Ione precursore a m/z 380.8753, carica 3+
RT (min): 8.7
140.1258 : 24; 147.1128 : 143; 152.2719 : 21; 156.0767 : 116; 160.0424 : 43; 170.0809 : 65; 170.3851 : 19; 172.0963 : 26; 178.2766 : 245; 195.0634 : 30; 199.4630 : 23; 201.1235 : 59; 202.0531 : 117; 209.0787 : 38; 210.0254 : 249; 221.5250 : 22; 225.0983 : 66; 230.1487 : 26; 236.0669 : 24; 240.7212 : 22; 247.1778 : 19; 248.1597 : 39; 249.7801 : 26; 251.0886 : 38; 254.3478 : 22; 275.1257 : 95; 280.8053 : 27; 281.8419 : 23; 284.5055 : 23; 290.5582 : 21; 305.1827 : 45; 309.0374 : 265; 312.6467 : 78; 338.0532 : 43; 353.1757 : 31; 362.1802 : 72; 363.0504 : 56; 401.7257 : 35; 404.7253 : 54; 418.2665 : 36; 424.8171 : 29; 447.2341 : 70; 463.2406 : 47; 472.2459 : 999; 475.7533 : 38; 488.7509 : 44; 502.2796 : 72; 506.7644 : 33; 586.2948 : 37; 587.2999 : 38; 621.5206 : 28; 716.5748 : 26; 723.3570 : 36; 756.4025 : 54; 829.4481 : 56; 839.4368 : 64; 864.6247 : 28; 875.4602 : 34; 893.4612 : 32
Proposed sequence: HSQDRVIGTK (prob. 0.99)
Chemical formula: C47H81N17O16 | Monoisotopic mass: 1139.6047 Da | Precursor error: -0.6 ppm | Matched intensity: 20% | Bond coverage: 7 of 9 | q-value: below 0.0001 | Neutral mass: 1139.604 Da | Order not shown by the fragments: Q3-R5
Fragment assignments:
  147.1128 y1
  201.1235 y4-NH3²⁺
  225.0983 b2
  230.1487 y2-H2O
  248.1597 y2
  305.1827 y3
  312.6467 b5²⁺
  353.1757 b6-H2O²⁺
  362.1802 b6²⁺
  418.2665 y4
  447.2341 b8²⁺
  488.7509 b9-H2O²⁺
  502.2796 y9²⁺
  723.3570 b6
  893.4612 b8

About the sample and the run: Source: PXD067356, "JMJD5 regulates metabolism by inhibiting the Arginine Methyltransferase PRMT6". Organisms in this study: Homo sapiens and Mus musculus. The sample was digested using trypsin. Note that the data were acquired on Orbitrap Fusion Lumos with HCD fragmentation.